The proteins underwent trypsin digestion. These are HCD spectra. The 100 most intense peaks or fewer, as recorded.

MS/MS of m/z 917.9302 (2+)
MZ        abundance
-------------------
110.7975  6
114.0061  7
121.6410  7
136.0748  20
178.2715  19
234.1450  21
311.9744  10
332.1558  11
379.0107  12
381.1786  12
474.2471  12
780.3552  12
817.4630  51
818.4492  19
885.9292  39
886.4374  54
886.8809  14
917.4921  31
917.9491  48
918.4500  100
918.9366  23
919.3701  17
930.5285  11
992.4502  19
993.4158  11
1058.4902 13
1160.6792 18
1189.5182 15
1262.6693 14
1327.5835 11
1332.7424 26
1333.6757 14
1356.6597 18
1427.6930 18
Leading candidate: LSEERDFDVTYVM(+15.99)SK
P(correct): 60%
Alternative assignments: none of these (confidence 40%)
Precursor neutral mass: 1833.846 Da
Fragment annotation: Y immonium 136.0748; y2+ 234.1450; y3+ 381.1786; parent-CH4SO++ 885.9292; parent-CH4SO++ isotope 886.4374; b8+ 992.4502